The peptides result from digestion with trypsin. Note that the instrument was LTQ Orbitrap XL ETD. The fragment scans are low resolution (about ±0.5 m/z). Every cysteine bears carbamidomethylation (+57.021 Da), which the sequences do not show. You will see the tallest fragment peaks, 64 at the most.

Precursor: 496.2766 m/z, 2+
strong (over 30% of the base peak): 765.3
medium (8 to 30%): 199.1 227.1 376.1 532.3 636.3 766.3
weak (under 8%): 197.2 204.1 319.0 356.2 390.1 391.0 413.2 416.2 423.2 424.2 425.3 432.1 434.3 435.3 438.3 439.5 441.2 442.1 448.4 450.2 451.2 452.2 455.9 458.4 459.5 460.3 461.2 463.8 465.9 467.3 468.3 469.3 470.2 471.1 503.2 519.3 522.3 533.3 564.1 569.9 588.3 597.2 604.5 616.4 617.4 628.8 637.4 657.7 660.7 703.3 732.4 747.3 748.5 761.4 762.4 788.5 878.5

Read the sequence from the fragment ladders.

From precursor m/z 496.2766 and charge 2+, the neutral mass comes to 990.539 Da.

y ladder (C-terminus first), start = water + proton (19.018):
y2 204.1: +185.1 = possibly A + N, or G + K/Q
y3 319.0: +114.9 = D
y4 376.1: +57.1 = G
y6 636.3: +260.2 = possibly E + M, or F + L/I, or L/I + M(+15.99), or P + Y
y7 765.3: +129.0 = E
y8 878.5: +113.2 = L/I
Difference between MH+ and the last y ion: 113.0 = L/I

b series, read from the N-terminus, beginning at a proton (1.007):
b2 227.1: +226.1 = possibly E + P, or L/I + L/I
b3 356.2: +129.1 = E
b4 503.2: +147.0 = F
b5 616.4: +113.2 = L/I
b7 788.5: +172.1 = possibly A + T, or D + G
Interval from the last b ion to the full peptide (MH+ less H2O): 185.0 = possibly A + N, or G + K/Q

Putting the steps together: LLEFLGD[185.1 Da]. This is not a full sequence. L = Leu or Ile.

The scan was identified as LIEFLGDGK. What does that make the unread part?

GK accounts for the 185.1 gap (calc. 185.116).
Total: 990.539 Da calculated, 990.539 Da from the precursor.

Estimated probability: 0.99
Labelled peaks: a2 = 199.1 | y2 = 204.1 | b2 = 227.1 | y3 = 319.0 | b3 = 356.2 | y4 = 376.1 | b4 = 503.2 | b5 = 616.4 | b5 13C = 617.4 | y6 = 636.3 | y6 13C = 637.4 | y7-H2O = 747.3 | y7-H2O 13C = 748.5 | y7 = 765.3 | y7 13C = 766.3 | b7 = 788.5 | y8 = 878.5